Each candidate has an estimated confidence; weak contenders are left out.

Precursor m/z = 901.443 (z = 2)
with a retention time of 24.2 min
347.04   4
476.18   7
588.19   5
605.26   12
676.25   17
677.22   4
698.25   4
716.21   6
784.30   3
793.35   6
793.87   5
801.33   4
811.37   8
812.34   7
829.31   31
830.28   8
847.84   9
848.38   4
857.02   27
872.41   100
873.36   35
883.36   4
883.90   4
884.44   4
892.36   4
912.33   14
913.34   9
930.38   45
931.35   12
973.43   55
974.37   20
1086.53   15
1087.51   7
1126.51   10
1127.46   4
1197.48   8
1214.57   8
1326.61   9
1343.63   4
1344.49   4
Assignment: SELEEQLTPVAEETRA
Reliability: 0.99
PTMs: none
Molecular formula: C75H124N20O31
Calculated monoisotopic mass: 1800.8741 Da
Source protein: Apolipoprotein E (APOE, P02649)
Protein positions: 94-109
Neutral mass: 1800.871 Da
Termini: one end was not made by the enzyme
Fragment annotation:
347.04   4 [y(3)]
476.18   7 [y(4)]
588.19   5 [unknown]
605.26   12 [y(5)]
676.25   17 [y(6)]
677.22   4 [y(6) M+1]
698.25   4 [b(6)-H2O]
716.21   6 [b(6)]
784.30   3 [y(14)-H2O++]
793.35   6 [y(14)++]
793.87   5 [unknown]
801.33   4 [a(7)]
811.37   8 [b(7)-H2O]
812.34   7 [unknown]
829.31   31 [b(7)]
830.28   8 [b(7) M+1]
847.84   9 [b(15)-H2O++]
848.38   4 [unknown]
857.02   27 [b(15)++]
872.41   100 [y(8)]
873.36   35 [y(8) M+1]
883.36   4 [unknown]
883.90   4 [unknown]
884.44   4 [unknown]
892.36   4 [p-H2O++]
912.33   14 [b(8)-H2O]
913.34   9 [unknown]
930.38   45 [b(8)]
931.35   12 [b(8) M+1]
973.43   55 [y(9)]
974.37   20 [y(9) M+1]
1086.53   15 [y(10)]
1087.51   7 [y(10) M+1]
1126.51   10 [b(10)]
1127.46   4 [b(10) M+1]
1197.48   8 [unknown]
1214.57   8 [y(11)]
1326.61   9 [b(12)]
1343.63   4 [y(12)]
1344.49   4 [y(12) M+1]

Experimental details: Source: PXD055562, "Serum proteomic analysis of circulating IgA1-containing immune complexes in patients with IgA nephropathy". This one is from Homo sapiens. The study asks which serum proteins travel with IgA1 in circulating immune complexes in IgA nephropathy. Serum IgA1 from patients and healthy controls was purified and separated by size exclusion chromatography into three molecular forms: immune complexes, polymeric IgA1 and monomeric IgA1. Each form was proteolytically digested and its proteome profiled by LC-MS. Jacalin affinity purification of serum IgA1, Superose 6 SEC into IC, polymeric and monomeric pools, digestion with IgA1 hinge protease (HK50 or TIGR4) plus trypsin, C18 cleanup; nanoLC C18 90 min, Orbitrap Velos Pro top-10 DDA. The peptides result from digestion with trypsin. MS/MS acquired on LTQ Orbitrap Velos. Expect fragment mass errors of up to 0.5 m/z.